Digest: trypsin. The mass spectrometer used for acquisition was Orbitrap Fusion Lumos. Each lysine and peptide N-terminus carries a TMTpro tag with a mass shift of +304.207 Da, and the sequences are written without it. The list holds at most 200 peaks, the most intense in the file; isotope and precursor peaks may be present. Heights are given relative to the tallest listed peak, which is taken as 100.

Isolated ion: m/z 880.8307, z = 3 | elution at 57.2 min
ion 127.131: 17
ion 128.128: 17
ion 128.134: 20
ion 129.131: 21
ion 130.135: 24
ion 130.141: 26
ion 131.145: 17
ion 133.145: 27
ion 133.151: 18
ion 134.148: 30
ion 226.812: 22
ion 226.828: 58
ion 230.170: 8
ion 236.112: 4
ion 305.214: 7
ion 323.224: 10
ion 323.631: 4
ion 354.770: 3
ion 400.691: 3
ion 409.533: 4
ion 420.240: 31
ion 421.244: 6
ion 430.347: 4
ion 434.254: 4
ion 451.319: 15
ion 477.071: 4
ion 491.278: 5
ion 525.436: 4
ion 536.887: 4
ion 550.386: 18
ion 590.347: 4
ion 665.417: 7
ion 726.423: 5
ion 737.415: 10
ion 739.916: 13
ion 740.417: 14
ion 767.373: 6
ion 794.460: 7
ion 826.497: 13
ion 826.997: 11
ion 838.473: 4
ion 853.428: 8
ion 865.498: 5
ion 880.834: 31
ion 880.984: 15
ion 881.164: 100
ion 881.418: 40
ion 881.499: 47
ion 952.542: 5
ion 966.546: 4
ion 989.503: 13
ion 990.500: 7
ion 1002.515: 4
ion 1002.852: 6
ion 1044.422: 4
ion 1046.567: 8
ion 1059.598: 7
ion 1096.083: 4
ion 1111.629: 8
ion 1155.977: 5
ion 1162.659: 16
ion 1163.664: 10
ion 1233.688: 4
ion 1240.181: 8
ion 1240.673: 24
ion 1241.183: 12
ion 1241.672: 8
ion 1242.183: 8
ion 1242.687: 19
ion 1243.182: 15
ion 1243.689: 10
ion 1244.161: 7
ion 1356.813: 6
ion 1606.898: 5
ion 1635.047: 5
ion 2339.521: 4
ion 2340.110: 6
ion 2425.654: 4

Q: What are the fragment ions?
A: 451.32 -> y1, 550.39 -> y2, 665.42 -> y3, 794.46 -> y4, 865.50 -> y5, 966.55 -> y6, 1162.66 -> y8, 826.50 -> y10++, 952.54 -> y12++, 420.24 -> b1, 491.28 -> b2, 590.35 -> b3, 737.42 -> b4, 989.50 -> b6, 739.92 -> b8++, 880.83 -> p+++, 305.21 -> intact tag, 127.13 -> reporter, 128.13 -> reporter, 128.13 -> reporter, 129.13 -> reporter, 130.14 -> reporter, 130.14 -> reporter, 131.15 -> reporter, 133.15 -> reporter, 133.15 -> reporter, 134.15 -> reporter, 421.24 -> b1 M+1, 740.42 -> b8++ M+1, 827.00 -> y10++ M+1, 990.50 -> b6 M+1, 1163.66 -> y8 M+1

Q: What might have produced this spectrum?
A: N[Deamidated]AVFHDGKPVTAEDVK (almost certain)

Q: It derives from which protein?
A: ABC-type Dipeptide transport protein, periplasmic (dppA, Q6MQU9), residues 100 to 115.